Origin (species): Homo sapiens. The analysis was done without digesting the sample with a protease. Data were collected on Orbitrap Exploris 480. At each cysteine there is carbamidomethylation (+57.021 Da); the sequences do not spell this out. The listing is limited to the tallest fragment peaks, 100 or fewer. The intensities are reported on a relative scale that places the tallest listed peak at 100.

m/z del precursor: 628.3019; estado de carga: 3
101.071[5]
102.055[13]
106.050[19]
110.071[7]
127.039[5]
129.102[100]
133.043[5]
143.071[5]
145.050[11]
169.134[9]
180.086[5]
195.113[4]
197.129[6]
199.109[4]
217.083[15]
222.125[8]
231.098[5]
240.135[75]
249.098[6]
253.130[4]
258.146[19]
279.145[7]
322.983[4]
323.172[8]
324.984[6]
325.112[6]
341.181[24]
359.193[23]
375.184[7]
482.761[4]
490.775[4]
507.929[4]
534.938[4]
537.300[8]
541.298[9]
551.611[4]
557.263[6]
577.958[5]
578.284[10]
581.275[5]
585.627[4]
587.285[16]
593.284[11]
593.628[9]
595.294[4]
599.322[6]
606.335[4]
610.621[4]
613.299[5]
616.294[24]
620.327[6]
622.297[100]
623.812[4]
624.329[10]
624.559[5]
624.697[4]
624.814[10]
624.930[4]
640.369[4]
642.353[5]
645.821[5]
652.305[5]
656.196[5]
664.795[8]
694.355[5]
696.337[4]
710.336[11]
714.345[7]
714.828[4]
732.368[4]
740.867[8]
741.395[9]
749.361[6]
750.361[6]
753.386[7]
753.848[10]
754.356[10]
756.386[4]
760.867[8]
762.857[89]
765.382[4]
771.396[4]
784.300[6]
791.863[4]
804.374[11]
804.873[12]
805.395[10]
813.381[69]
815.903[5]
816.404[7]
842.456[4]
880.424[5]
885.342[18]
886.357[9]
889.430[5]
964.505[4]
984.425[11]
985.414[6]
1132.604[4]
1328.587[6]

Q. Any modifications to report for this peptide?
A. No, none.

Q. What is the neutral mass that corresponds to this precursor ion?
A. By the relation M = (m/z − 1.00728) × 3, M is 1881.884 Da.

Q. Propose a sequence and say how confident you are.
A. EKTPVSEKVTKCCTES
Conf.: very strong

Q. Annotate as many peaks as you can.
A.
622.30 parent-H2O^3
762.86 y13^2
240.14 b2-H2O
813.38 y14^2
341.18 b3-H2O
359.19 b3
106.05 y1
258.15 b2
885.34 y7
217.08 y2-H2O
102.06 a1
804.87 y14-NH3^2
984.43 y8
804.37 y14-H2O^2
754.36 b7-NH3
753.85 y13-H2O^2
169.13 PV-CO internal
541.30 b10-H2O^2
537.30 b5-H2O
664.80 y11^2
816.40 b14-H2O^2 M+1
753.39 b7-H2O
784.30 y6
197.13 PV internal
1328.59 y11
880.42 b15-H2O^2
815.90 b14-H2O^2
656.20 y5
133.04 imm C(cam)
642.35 b6
889.43 b15^2
231.10 TE internal
771.40 b7
640.37 PVSEKV internal
765.38 b13-H2O^2
199.11 TP internal
490.78 b9-H2O^2

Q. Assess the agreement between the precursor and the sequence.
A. Theory gives m/z 628.3010; the error is then +1.4 ppm.

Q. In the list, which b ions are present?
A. b2, b3, b6, b7 and b15.

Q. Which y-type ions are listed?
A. y1, y5, y6, y7, y8, y11, y13 and y14.

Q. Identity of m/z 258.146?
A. That peak, m/z 258.146, is b2: the first 2 residues (EK), charge 1+.